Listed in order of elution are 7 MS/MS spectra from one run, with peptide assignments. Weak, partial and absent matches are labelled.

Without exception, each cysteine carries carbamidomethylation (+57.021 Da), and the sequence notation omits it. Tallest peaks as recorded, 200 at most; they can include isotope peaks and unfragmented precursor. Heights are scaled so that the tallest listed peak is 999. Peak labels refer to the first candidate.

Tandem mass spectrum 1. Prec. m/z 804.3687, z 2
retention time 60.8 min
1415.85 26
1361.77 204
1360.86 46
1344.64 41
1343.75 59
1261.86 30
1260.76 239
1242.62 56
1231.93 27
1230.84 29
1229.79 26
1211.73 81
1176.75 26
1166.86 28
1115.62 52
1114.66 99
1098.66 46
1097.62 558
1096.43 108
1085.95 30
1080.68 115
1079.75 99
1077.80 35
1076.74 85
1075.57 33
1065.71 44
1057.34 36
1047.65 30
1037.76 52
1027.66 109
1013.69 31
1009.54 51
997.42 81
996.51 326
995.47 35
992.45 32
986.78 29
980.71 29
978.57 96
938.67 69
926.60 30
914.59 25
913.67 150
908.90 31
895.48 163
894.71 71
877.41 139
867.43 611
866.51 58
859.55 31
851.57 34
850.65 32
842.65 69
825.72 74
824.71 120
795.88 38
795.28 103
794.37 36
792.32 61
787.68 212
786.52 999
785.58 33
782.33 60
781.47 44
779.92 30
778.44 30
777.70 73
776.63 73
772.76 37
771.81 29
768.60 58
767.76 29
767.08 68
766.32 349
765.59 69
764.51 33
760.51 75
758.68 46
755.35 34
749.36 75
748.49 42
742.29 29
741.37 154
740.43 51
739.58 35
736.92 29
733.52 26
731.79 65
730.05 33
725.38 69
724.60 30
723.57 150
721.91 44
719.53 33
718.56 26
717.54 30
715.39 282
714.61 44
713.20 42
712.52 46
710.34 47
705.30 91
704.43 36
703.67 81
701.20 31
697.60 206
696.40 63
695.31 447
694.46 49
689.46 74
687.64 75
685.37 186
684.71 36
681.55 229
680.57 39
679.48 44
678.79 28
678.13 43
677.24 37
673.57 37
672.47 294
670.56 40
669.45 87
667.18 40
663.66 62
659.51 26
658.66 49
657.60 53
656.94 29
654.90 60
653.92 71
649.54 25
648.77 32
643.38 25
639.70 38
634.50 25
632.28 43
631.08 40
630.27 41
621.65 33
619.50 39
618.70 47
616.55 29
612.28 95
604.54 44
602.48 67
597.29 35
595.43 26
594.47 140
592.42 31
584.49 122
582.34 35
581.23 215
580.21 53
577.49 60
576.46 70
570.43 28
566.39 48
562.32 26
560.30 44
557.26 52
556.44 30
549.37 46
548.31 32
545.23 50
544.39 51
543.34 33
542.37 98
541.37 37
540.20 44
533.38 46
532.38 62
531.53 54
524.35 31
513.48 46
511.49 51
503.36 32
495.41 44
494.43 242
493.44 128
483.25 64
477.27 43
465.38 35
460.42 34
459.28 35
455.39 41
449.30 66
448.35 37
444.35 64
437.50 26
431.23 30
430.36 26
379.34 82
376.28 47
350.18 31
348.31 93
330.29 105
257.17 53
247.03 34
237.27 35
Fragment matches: 867.43 = y8, 1097.62 = y10, 695.31 = y6, 766.32 = y7, 996.51 = y9, 672.47 = y12-H2O++, 494.43 = y4, 1260.76 = y11, 681.55 = y12++, 581.23 = y5, 1361.77 = y12, 895.48 = b8-H2O, 741.37 = b6, 723.57 = b6-H2O, 913.67 = b8, 594.47 = b5-H2O, 493.44 = b4-H2O, 584.49 = a5, 1027.66 = b9, 1096.43 = b10-H2O, 330.29 = b3-H2O, 795.28 = prec-H2O++, 1114.66 = b10, 978.57 = y9-H2O, 612.28 = b5, 348.31 = b3, 379.34 = y3, 997.42 = y9 iso1, 1211.73 = b11-H2O, 696.40 = y6 iso1, 1115.62 = b10 iso1, 1009.54 = b9-H2O, 1098.66 = y10 iso1, 495.41 = y4 iso1, 582.34 = y5 iso1, 724.60 = b6-H2O iso1, 1261.86 = y11 iso1, 742.29 = b6 iso1, 595.43 = b5-H2O iso1, 914.59 = b8 iso1
Candidates: {"FVTYTETANSN[Deamidated]GFR": "95%"}
PTMs: deamidation on N11
Formula: C71H102N18O25
Precursor mass error: -2.2 ppm
Observed mass: 1606.723 Da

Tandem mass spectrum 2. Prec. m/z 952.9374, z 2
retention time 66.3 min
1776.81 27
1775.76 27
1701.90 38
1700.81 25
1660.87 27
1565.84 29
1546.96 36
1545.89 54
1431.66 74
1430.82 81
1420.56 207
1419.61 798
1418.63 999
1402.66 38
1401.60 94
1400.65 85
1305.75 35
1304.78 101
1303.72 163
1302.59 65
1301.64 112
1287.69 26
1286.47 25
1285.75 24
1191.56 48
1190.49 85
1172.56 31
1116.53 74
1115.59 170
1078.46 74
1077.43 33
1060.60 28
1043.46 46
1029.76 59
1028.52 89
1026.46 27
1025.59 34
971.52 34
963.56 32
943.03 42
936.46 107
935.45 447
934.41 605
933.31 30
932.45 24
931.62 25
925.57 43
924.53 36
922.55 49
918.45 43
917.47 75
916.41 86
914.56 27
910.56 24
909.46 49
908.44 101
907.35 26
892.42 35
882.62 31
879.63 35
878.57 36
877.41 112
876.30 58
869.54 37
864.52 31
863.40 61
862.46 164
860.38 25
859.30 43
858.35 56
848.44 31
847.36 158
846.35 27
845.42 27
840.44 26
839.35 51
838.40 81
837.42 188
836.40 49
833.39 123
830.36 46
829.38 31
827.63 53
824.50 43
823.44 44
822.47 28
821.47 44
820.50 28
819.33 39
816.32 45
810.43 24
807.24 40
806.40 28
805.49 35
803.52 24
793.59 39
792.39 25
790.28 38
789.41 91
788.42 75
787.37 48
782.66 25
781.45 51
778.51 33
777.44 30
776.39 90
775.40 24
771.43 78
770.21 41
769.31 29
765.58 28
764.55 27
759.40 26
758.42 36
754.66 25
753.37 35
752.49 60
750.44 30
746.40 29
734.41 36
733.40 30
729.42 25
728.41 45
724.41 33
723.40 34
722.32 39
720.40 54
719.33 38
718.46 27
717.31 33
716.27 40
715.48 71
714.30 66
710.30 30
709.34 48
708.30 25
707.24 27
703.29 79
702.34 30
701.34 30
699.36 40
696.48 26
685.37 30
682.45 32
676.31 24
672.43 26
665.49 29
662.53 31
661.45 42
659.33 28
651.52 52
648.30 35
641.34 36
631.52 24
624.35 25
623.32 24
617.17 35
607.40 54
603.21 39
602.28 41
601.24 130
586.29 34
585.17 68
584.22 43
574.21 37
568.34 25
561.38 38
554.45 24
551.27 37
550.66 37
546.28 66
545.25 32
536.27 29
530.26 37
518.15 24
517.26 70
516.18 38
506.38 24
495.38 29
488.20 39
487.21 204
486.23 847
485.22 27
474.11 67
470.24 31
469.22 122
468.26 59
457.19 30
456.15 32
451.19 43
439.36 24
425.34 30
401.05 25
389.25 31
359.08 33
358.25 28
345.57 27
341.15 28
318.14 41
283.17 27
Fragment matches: 1418.63 = b13, 486.23 = y5, 1419.61 = b13 iso1, 487.21 = y5 iso1, 1115.59 = y12, 1303.72 = b12, 601.24 = y6, 469.22 = y5-NH3, 1301.64 = y13, 1304.78 = b12 iso1, 1401.60 = b13-NH3, 789.41 = b6, 1028.52 = y11, 916.41 = b8-NH3, 1400.65 = b13-H2O, 1190.49 = b11, 1430.82 = y14, 1431.66 = y14 iso1, 1116.53 = y12 iso1, 585.17 = b5-H2O, 474.11 = b4, 714.30 = y7, 1302.59 = y13 iso1, 468.26 = y5-H2O, 876.30 = b7, 858.35 = b7-H2O, 1191.56 = b11 iso1, 318.14 = y3, 602.28 = y6 iso1, 790.28 = b6 iso1, 1402.66 = b13-NH3 iso1, 971.52 = y10, 359.08 = b3, 1077.43 = b10, 456.15 = b4-H2O, 389.25 = y4, 470.24 = y5-NH3 iso1, 933.31 = b8, 341.15 = b3-H2O, 1775.76 = y17, 914.56 = y9, 1776.81 = y17 iso1, 1700.81 = b16, 810.43 = y8-NH3
Candidates: {"KDDDEWSGGSILDPANGK with an M+1 precursor": "99%"}
PTMs: none
Formula: C80H122N22O32
Observed mass: 1903.860 Da (M+1 peak)

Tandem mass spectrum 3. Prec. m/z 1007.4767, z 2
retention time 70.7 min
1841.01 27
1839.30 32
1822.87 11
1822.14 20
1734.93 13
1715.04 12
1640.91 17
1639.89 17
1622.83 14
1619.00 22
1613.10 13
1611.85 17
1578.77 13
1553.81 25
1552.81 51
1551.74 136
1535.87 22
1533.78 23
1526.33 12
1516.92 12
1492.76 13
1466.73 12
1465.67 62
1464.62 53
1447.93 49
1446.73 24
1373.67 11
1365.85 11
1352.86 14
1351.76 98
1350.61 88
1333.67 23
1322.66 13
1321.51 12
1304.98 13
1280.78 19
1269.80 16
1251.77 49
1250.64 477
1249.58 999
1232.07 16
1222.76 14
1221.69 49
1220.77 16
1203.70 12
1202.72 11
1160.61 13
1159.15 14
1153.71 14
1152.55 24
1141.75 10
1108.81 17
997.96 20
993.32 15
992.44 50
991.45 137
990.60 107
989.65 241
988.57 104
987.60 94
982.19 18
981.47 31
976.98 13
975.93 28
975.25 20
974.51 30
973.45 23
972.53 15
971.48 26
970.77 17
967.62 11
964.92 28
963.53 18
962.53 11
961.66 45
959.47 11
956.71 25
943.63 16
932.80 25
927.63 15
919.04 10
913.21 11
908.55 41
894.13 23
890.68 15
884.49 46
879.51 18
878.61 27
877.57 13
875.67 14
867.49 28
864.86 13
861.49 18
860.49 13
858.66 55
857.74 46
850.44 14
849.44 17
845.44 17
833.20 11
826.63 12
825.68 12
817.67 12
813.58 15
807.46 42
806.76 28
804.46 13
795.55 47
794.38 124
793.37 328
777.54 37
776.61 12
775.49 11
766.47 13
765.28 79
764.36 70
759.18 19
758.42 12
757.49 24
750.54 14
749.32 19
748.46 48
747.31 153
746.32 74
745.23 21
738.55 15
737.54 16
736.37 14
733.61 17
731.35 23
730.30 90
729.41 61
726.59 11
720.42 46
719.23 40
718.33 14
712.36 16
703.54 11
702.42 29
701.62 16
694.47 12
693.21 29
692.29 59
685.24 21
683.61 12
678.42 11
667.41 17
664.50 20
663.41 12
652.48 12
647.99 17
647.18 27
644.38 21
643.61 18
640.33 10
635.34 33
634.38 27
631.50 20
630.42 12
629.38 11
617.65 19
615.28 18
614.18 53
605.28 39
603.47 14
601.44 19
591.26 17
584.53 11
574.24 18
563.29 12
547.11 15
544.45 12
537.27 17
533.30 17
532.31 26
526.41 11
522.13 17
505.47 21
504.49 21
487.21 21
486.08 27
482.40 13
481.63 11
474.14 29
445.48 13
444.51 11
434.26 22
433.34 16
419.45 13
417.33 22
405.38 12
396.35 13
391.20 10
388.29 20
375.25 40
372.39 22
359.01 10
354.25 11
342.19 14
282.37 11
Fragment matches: 1249.58 = y11, 1250.64 = y11 iso1, 793.37 = y7, 747.31 = b7-H2O, 991.45 = b9-H2O, 1551.74 = y14, 794.38 = y7 iso1, 1350.61 = y12, 765.28 = b7, 692.29 = y6, 1464.62 = y13, 1552.81 = y14 iso1, 748.46 = b7-H2O iso1, 375.25 = y3, 605.28 = y5, 981.47 = a9, 693.21 = y6 iso1, 647.18 = b6-NH3, 532.31 = b5-H2O, 1152.55 = y10, 1446.73 = y13-H2O, 1533.78 = y14-H2O, 1333.67 = y12-NH3, 1153.71 = y10 iso1, 766.47 = b7 iso1
Candidates: {"IN[Deamidated]AYSNTPFPDTSTELSR": "85%"}
PTMs: deamidation on N2
Formula: C87H132N22O33
Precursor mass error: +3.0 ppm
Observed mass: 2012.939 Da

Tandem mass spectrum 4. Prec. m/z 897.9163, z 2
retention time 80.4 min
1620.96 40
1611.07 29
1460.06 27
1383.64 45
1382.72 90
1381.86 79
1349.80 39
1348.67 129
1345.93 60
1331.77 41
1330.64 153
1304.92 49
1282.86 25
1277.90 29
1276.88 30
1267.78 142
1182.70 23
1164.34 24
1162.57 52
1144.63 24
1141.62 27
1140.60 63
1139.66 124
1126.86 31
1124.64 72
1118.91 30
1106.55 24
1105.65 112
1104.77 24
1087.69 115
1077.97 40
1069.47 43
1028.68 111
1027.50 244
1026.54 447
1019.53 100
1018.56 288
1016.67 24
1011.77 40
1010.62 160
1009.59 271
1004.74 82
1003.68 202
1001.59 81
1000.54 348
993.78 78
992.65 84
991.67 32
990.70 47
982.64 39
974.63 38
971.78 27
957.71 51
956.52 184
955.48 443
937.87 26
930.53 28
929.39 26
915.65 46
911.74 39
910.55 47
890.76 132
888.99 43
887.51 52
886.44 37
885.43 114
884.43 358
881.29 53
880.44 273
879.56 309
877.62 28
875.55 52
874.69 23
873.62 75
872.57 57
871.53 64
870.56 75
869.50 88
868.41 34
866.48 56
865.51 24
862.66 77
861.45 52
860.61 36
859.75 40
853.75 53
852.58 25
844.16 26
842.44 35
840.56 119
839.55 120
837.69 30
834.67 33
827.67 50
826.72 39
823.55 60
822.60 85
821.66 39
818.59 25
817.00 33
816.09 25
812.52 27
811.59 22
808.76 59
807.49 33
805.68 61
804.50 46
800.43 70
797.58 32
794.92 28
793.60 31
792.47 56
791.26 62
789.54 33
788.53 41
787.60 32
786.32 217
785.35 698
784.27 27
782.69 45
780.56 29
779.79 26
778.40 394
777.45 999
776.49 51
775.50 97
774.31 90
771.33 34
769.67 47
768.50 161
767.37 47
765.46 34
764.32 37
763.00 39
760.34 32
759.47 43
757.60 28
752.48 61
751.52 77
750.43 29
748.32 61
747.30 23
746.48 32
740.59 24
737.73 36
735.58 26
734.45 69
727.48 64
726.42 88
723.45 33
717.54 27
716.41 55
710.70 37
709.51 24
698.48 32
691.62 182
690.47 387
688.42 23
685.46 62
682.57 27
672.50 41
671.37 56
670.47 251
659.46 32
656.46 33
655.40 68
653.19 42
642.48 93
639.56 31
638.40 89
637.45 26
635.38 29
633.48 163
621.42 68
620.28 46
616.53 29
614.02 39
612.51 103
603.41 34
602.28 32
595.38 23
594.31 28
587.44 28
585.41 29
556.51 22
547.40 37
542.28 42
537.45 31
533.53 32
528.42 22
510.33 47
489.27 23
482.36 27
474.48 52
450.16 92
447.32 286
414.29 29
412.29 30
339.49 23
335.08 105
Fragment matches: 785.35 = y6, 1026.54 = y9, 955.48 = y8, 884.43 = y7, 670.47 = y5, 1027.50 = y9 iso1, 786.32 = y6 iso1, 956.52 = y8 iso1, 1267.78 = y11, 1139.66 = y10, 840.56 = b8, 885.43 = y7 iso1, 335.08 = y2, 450.16 = y3, 1382.72 = y12, 638.40 = b6-H2O, 822.60 = b8-H2O, 992.65 = b10-H2O, 751.52 = b7-H2O, 1140.60 = y10 iso1, 671.37 = y5 iso1, 767.37 = y6-H2O, 510.33 = b5-H2O, 1383.64 = y12 iso1, 639.56 = b6-H2O iso1, 1182.70 = b12, 528.42 = b5
Candidates: {"ALDIN[Deamidated]QLAAVDGYDCR": "70%", "ALDINQLAAVDGYDCR with an M+1 precursor": "20%", "ALDINQ[Deamidated]LAAVDGYDCR": "10%"}
Observed mass: 1793.818 Da

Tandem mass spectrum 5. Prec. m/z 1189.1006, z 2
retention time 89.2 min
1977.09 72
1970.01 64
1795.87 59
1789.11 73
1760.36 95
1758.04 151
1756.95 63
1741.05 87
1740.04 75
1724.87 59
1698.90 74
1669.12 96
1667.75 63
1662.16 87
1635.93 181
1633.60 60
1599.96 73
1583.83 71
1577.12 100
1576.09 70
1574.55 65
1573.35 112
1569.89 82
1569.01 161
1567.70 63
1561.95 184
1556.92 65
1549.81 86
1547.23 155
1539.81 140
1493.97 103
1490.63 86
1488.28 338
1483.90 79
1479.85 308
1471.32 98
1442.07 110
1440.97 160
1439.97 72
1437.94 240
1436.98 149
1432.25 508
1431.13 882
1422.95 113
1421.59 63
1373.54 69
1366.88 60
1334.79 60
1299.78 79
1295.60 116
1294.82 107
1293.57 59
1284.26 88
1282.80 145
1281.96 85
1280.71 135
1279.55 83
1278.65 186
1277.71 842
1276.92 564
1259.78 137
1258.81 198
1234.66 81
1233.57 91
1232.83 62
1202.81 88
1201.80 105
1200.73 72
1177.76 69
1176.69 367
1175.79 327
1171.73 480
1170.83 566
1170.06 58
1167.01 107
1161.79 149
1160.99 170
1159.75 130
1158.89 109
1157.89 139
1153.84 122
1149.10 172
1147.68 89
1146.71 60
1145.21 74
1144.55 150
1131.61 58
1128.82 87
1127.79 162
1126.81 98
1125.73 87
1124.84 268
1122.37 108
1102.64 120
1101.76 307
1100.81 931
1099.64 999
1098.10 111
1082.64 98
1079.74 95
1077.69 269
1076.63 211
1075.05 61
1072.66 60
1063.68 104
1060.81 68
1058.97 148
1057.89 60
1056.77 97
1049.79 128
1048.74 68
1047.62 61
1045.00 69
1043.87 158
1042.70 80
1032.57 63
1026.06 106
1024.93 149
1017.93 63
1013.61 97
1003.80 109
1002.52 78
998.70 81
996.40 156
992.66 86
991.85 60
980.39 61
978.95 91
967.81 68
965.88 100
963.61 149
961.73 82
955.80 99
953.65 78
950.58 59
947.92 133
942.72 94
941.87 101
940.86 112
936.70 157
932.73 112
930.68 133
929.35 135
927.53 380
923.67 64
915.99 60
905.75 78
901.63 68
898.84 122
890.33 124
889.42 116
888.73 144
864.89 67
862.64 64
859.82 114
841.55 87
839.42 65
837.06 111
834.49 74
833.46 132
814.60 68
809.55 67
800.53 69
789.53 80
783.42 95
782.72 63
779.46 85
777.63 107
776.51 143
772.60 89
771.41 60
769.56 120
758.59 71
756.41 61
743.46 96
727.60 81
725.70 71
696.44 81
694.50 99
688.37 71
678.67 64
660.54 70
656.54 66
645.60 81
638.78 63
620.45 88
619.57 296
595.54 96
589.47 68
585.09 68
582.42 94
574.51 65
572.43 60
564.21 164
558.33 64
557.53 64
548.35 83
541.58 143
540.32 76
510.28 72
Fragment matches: -
Candidates: not identified
Observed mass: 2376.187 Da

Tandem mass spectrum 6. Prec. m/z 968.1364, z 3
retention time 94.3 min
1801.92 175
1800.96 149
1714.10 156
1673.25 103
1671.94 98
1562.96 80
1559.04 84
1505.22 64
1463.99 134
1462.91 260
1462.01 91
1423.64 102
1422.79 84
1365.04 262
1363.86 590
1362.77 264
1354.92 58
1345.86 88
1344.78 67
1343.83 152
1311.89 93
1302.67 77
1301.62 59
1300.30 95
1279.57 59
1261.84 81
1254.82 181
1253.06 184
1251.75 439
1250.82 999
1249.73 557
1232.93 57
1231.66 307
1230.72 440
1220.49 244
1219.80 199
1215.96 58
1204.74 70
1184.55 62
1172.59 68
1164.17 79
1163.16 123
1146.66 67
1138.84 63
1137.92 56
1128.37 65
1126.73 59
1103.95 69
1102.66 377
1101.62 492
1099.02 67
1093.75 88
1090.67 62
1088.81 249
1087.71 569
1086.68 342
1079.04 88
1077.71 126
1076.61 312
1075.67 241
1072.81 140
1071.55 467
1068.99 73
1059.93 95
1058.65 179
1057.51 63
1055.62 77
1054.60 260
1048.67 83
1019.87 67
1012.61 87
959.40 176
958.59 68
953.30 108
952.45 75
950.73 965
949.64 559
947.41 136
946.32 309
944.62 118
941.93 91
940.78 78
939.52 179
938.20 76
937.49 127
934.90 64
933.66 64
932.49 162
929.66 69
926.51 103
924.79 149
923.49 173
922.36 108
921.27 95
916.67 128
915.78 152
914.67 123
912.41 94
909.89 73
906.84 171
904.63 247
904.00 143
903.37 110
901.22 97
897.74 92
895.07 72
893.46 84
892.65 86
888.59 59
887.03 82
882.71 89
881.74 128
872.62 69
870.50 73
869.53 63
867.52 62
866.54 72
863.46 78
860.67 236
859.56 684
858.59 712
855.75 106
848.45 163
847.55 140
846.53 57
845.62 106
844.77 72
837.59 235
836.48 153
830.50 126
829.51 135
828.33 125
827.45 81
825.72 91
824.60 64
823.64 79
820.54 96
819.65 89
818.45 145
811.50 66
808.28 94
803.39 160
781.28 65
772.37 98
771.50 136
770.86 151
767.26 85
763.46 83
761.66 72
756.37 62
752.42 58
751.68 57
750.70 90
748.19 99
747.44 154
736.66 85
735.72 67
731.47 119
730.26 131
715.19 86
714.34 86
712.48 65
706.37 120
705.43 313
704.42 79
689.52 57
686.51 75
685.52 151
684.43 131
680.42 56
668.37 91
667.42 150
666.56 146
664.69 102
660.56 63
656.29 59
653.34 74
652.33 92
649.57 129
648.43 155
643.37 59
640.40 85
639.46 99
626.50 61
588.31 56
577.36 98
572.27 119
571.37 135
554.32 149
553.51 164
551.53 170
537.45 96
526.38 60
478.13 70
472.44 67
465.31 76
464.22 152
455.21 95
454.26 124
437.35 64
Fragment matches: 949.64 = b17++, 1101.62 = y10, 1071.55 = b9, 1230.72 = y11, 1102.66 = y10 iso1, 705.43 = y6, 1231.66 = y11 iso1, 1054.60 = b9-NH3, 1219.80 = b23++, 939.52 = b8-H2O, 1801.92 = b16 iso1, 648.43 = y5, 747.44 = b6, 836.48 = b15++, 464.22 = y3, 1343.83 = y12, 1800.96 = b16, 818.45 = y7, 1163.16 = b22++, 706.37 = y6 iso1, 1671.94 = b15, 577.36 = y4, 901.22 = b16++, 819.65 = y7 iso1, 714.34 = b13++, 1055.62 = b9-NH3 iso1, 1344.78 = y12 iso1, 660.56 = b5
Candidates: {"LLCLCSPLNPTGTMIEPDALGAICER with an M+1 precursor": "90%"}
PTMs: only the fixed ones
Formula: C122H205N33O40S4
Observed mass: 2901.387 Da (M+1 peak)

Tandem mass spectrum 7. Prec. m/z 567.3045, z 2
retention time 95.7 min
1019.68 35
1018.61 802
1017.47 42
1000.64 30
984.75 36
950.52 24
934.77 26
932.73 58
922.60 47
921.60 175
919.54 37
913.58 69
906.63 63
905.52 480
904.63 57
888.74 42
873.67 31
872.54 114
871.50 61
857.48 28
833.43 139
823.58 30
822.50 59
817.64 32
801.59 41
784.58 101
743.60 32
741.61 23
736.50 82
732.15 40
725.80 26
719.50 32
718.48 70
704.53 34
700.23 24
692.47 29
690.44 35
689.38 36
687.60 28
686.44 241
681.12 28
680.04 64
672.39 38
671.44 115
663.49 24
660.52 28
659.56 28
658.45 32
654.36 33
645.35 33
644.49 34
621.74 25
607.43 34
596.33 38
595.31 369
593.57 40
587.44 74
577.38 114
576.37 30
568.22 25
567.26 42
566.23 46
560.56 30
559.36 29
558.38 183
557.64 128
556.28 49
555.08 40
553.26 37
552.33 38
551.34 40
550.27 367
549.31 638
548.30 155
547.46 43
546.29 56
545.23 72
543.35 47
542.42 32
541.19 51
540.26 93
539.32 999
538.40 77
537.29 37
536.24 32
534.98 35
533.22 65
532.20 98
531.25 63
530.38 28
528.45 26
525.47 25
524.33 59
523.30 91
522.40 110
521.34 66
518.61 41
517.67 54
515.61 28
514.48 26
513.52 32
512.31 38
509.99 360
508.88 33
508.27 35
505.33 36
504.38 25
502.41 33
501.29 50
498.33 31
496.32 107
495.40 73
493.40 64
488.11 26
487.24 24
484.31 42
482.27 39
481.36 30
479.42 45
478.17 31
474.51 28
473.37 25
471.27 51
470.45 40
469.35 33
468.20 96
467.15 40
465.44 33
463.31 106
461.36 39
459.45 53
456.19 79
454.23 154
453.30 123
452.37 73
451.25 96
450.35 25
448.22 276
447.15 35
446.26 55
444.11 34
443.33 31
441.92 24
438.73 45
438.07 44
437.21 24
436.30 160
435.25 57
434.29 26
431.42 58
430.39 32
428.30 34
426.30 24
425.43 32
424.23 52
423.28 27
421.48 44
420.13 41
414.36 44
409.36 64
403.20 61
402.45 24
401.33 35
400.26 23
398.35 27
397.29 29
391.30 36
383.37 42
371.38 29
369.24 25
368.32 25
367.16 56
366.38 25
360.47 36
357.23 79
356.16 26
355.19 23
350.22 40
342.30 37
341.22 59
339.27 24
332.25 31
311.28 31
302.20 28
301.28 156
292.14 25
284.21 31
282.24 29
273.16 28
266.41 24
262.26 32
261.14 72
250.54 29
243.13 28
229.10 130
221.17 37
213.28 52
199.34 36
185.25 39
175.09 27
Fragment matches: 539.32 = y6, 1018.61 = b10, 905.52 = b9, 595.31 = b5, 448.22 = b4, 686.44 = y7, 558.38 = prec-H2O++, 301.28 = b3, 833.43 = y8, 229.10 = y2, 577.38 = b5-H2O, 540.26 = y6 iso1, 906.63 = b9 iso1, 596.33 = b5 iso1, 687.60 = y7 iso1, 273.16 = a3
Candidates: {"NSVFFPGGVLP": "99%"}
PTMs: none
Formula: C55H80N12O14
Precursor mass error: +2.4 ppm
Observed mass: 1132.594 Da
Termini: one end was not made by the enzyme

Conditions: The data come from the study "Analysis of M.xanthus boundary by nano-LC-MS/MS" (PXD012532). Sample species: Myxococcus xanthus DK 1622. Proteomics of Myxococcus xanthus colony boundaries formed between wild-type DK1622 and the incompatible immunity mutant ΔMXAN_0049 on agar plates. Cells from the boundary zone are compared with cells from non-boundary interaction zones (DK1622 against DK1622 and ΔMXAN_0049 against ΔMXAN_0049), with three biological replicates each. Colony cells at interaction zone scraped from CTT agar, sonicated in PBS, reduced/alkylated, filter desalted, trypsin in-solution digest, ZipTip C18; nano-LC C18 (Reprosil) 120 min gradient, LTQ Orbitrap Velos Pro, DDA top10 CID. Conditions of this sample: strain: DK1622; material: colony cells from interaction zone; medium: CTT agar (1.5%); pairing: wild type with wild type (non-boundary); genotype: wild type. The peptides result from digestion with trypsin. Which instrument and fragmentation? LTQ Orbitrap Velos and CID. Fragment m/z values are accurate only to about 0.5.